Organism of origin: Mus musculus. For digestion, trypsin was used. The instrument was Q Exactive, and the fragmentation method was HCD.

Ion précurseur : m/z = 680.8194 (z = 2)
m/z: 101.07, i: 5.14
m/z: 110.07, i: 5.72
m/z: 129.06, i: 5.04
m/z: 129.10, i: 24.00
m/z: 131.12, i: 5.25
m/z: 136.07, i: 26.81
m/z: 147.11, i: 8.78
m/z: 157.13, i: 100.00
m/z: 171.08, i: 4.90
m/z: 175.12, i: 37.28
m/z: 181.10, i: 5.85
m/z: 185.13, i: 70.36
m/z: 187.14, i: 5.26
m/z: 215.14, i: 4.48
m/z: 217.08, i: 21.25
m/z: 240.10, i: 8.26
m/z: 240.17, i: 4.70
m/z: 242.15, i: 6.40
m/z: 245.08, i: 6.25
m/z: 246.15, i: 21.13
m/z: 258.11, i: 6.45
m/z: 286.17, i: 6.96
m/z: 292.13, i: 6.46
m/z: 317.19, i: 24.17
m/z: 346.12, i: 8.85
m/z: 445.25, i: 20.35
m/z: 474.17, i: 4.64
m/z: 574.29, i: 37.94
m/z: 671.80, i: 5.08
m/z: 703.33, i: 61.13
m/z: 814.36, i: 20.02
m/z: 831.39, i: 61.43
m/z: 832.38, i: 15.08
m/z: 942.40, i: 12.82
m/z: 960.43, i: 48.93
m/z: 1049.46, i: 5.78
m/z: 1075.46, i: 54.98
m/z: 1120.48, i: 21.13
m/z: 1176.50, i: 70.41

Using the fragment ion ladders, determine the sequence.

Charge 2+ and m/z 680.8194 put the neutral mass of the precursor at 1359.624 Da.

Stepping through the y ions from the C-terminus, beginning from water plus a proton (19.018):
y1 175.12: +156.10 = R
y2 246.15: +71.03 = A
y3 317.19: +71.04 = A
y4 445.25: +128.06 = Q
y5 574.29: +129.04 = E
y6 703.33: +129.04 = E
y7 831.39: +128.06 = Q
y8 960.43: +129.04 = E
y9 1075.46: +115.03 = D
y10 1176.50: +101.04 = T
Last y -> MH+ (whole peptide): 184.13 = a gap that could be A + L/I

b series, read from the N-terminus, starting from a proton (1.007):
b2 185.13: +184.12 = a gap that could be A + L/I
b3 286.17: +101.04 = T

Together the steps give [gap 184.12]TDEQEEQAAR, with each open stretch written as its mass.

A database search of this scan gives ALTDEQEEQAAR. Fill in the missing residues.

184.12 = AL (calculated 184.121)
The peptide's calculated mass is 1359.627 Da.

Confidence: 99%
Explained peaks: Q immonium (101.07), a2 (157.13), y1 (175.12), b2 (185.13), int. LT-CO (187.14), int. LT (215.14), int. TD (217.08), int. EQ-H2O (240.10), int. DE (245.08), y2 (246.15), int. EQ (258.11), b3 (286.17), y3 (317.19), int. TDE (346.12), y4 (445.25), y5 (574.29), prec-H2O²⁺ (671.80), y6 (703.33), y7-NH3 (814.36), y7 (831.39), y8 (960.43), y9 (1075.46), y10 (1176.50)